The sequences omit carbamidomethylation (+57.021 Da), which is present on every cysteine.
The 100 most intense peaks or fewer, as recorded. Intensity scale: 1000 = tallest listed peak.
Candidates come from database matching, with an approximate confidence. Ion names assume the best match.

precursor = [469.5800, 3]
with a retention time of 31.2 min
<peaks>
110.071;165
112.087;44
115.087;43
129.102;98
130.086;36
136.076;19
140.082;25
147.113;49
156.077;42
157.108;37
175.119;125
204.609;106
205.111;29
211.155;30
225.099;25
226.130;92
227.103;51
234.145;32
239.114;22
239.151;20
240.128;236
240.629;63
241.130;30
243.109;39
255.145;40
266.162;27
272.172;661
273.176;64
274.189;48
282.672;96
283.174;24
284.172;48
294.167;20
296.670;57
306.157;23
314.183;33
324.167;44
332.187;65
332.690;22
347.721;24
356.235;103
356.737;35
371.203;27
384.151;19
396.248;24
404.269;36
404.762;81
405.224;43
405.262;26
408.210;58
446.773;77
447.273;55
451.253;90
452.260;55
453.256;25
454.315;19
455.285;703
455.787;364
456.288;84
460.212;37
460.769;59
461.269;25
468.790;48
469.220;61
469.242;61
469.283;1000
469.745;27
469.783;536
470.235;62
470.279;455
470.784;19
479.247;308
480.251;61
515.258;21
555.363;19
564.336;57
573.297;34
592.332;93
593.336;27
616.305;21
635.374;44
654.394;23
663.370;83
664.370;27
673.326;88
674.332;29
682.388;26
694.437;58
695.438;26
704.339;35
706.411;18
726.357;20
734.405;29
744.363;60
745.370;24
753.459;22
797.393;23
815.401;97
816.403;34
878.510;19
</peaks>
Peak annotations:
- y1, 175.119
- y2, 272.172
- y4, 515.258
- y5, 616.305
- y6, 673.326
- y7, 744.363
- y8, 815.401
- b2, 294.167
- b3, 408.210
- b3 2+, 204.609
- b4, 479.247
- b4 2+, 240.128
- b5, 592.332
- b5 2+, 296.670
- b6, 663.370
- b6 2+, 332.187
- b7, 734.405
- y1-H2O, 157.108
- y2-NH3, 255.145
- y7-H2O, 726.357
- y8-H2O, 797.393
- a4, 451.253
- a5, 564.336
- a6, 635.374
- a7, 706.411
- imm(H), 110.071
- imm(R-NH3), 112.087
- b3 2+ isotope, 205.111
- b4 2+ isotope, 240.629
- b4 2+ 2nd isotope, 241.130
- y2 isotope, 273.176
- b6 2+ isotope, 332.690
- a4 isotope, 452.260
- b4 isotope, 480.251
- b5 isotope, 593.336
- b6 isotope, 664.370
- y6 isotope, 674.332
- y7 isotope, 745.370
- y8 isotope, 816.403
Shortlist:
1. RHNAIAAGTQDPR (99%)
Modifications: none | Calculated mass: 1405.7175 Da | Precursor error: +0.5 ppm | Matched intensity: 37% | Cleavages seen: 10 of 12 | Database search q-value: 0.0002 | Measured neutral mass: 1405.718 Da

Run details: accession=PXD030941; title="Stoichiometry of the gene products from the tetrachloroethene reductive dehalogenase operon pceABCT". In terms of species, the sample is from Dehalobacter restrictus. Sonication lysis, ultracentrifugation into soluble and membrane fractions, RapiGest, reduction/alkylation, Trypsin/LysC digestion, C18 stage tip; nanoLC C18 150 min gradient on Orbitrap Exploris 480, DDA top10 HCD. The digestion used trypsin. For these measurements the instrument was Orbitrap Exploris 480 and fragmentation was done by HCD.